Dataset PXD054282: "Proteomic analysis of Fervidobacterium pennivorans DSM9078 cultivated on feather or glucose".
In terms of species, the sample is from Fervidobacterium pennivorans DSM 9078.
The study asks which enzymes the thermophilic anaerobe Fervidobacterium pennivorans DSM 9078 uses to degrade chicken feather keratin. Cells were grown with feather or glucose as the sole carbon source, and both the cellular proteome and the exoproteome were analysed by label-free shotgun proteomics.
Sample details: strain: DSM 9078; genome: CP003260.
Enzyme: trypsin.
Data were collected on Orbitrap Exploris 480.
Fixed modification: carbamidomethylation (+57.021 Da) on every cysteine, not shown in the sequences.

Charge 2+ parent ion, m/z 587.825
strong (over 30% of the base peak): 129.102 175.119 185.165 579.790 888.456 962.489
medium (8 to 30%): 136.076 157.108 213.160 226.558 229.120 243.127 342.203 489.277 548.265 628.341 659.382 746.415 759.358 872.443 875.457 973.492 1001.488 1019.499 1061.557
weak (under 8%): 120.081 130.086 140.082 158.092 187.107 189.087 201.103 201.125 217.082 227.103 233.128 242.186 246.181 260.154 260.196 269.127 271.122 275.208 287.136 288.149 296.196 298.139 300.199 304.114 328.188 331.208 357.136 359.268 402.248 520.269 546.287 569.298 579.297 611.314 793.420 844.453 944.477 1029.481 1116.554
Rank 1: IVSESAVSAGVR
Certainty: 99%
PTMs: none | Molecular formula: C49H87N15O18 | Calculated mass: 1173.6354 Da | Explained intensity: 49% | Backbone bonds with an ion: 9 of 11 | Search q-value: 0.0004 | From protein: Alanine--tRNA ligase (alaS, H9U9P0) | Protein positions: 676-687 | Taxon: Fervidobacterium pennivorans | Stretches of unproven order: A6-V7, G10-V11
What each peak is: 157.108: y1-H2O, 158.092: y1-NH3, 175.119: y1, 185.165: a2, 187.107: internal VS, 189.087: internal SE-CO, 213.160: b2, 217.082: internal SE, 304.114: internal SES, 331.208: y3, 402.248: y4, 489.277: y5, 569.298: b6-H2O, 659.382: y7, 746.415: y8, 875.457: y9, 944.477: y10-H2O, 962.489: y10, 1061.557: y11